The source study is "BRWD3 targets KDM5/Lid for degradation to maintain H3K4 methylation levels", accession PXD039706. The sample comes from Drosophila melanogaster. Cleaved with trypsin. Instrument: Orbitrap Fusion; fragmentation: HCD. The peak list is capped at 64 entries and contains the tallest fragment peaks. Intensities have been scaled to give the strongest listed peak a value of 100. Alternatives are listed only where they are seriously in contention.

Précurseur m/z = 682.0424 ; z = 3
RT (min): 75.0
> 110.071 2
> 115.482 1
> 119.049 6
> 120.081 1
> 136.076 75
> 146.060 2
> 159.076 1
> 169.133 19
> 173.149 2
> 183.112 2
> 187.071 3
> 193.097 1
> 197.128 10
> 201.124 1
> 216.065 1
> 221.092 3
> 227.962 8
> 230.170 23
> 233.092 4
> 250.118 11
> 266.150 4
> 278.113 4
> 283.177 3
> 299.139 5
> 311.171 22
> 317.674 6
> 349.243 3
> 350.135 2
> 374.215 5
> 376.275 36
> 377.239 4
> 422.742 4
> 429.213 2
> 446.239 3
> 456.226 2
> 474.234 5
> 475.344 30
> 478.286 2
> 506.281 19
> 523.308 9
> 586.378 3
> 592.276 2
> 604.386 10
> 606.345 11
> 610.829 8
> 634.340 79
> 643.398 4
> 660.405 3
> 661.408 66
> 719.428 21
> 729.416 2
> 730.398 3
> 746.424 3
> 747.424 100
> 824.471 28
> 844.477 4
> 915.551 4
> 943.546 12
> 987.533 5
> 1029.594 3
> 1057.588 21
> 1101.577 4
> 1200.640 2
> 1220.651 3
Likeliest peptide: [+229.1629]-FEQLPVNYYGEVK[+229.1629]
Conf.: secure
Calculated monoisotopic mass: 2043.1083 Da
Explained intensity: 88%
Bonds covered: 12 of 12
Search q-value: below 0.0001
Protein: Protein mesh (mesh, Q0KHY3)
Protein positions: 864-876
Order not shown by the fragments: none
Marked peaks:
747.424,b4
634.340,b3
136.076,Imm-Y
661.408,y4
376.275,y1
475.344,y2
824.471,y5
230.170,cleaved tag
311.171,internal-PVN
719.428,a4
1057.588,b7
169.133,internal-PV-CO
506.281,b2
943.546,b6
250.118,internal-NY-CO
606.345,a3
197.128,internal-PV
604.386,y3
474.234,internal-PVNY
987.533,y6
643.398,y4-H2O
844.477,b5
377.239,b1
1101.577,y7
915.551,a6
278.113,internal-NY
221.092,internal-YG
187.071,internal-GE
586.378,y3-H2O
1029.594,a7
349.243,a1
1220.651,b8
730.398,b4-NH3
478.286,a2
729.416,b4-H2O
350.135,internal-YGE
1200.640,y8
120.081,Imm-F
159.076,internal-GE-CO
193.097,internal-YG-CO